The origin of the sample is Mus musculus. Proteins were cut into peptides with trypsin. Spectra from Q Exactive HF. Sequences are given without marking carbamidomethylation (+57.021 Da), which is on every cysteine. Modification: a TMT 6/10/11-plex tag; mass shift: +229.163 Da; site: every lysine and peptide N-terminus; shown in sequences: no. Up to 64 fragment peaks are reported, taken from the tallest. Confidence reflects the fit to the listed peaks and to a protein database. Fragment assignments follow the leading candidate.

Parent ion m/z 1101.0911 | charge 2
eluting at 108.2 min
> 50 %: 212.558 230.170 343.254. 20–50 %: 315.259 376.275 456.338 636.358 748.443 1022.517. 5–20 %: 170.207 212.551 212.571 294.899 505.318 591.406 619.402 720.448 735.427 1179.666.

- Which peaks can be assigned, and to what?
  y1 (376.28), y2 (505.32), y3 (636.36), y4 (735.43), y8 (1179.67), b1 (343.25), b2 (456.34), b3 (619.40), b4 (748.44), b6 (1022.52), a1 (315.26), a3 (591.41), a4 (720.45), intact tag (230.17)

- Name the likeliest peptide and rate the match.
  LLYECNPIAYVMEK - 0.99

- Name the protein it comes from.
  Fructose-1,6-bisphosphatase 1 (Fbp1, Q9QXD6), residues 278 to 291; the same sequence is also encoded elsewhere (other genes: 1).

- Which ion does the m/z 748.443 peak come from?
  The ion b4 accounts for m/z 748.443: the first 4 residues (LLYE), charge 1+.